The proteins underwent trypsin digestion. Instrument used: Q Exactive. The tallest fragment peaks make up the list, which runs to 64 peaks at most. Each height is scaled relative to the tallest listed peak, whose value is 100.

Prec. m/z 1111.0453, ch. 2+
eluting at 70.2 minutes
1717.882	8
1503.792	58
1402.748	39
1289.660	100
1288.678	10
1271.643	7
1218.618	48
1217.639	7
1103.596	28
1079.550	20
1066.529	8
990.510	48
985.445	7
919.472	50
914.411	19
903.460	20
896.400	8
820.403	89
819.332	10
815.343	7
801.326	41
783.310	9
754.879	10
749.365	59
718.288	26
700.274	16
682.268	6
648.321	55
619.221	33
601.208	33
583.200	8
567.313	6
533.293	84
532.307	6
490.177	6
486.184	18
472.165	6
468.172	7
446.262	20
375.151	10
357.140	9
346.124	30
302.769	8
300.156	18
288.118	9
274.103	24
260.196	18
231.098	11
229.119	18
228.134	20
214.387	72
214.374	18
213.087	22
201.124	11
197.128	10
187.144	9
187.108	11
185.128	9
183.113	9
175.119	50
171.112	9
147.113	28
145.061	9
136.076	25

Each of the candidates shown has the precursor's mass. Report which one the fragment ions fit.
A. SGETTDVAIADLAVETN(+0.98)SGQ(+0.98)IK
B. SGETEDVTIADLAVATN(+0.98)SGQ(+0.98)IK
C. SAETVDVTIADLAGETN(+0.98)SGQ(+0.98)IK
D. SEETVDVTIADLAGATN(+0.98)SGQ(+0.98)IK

B - SGETEDVTIADLAVATN(+0.98)SGQ(+0.98)IK.

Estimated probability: 0.99
What each peak is: 145.061: b2 | 147.113: y1 | 171.112: AV internal | 183.113: VT-H2O internal | 185.128: IA internal | 201.124: VT internal | 213.087: ET-H2O internal | 229.119: DL internal | 231.098: ET internal | 260.196: y2 | 274.103: b3 | 288.118: GET internal | 300.156: IAD internal | 346.124: TED internal | 357.140: b4-H2O | 375.151: b4 | 446.262: y4 | 486.184: b5-H2O | 533.293: y5 | 601.208: b6-H2O | 619.221: b6 | 648.321: y6 | 700.274: b7-H2O | 718.288: b7 | 749.365: y7 | 801.326: b8-H2O | 819.332: b8 | 820.403: y8 | 914.411: b9-H2O | 919.472: y9 | 985.445: b10-H2O | 990.510: y10 | 1103.596: y11 | 1218.618: y12 | 1271.643: y13-H2O | 1289.660: y13 | 1402.748: y14 | 1503.792: y15 | 1717.882: y17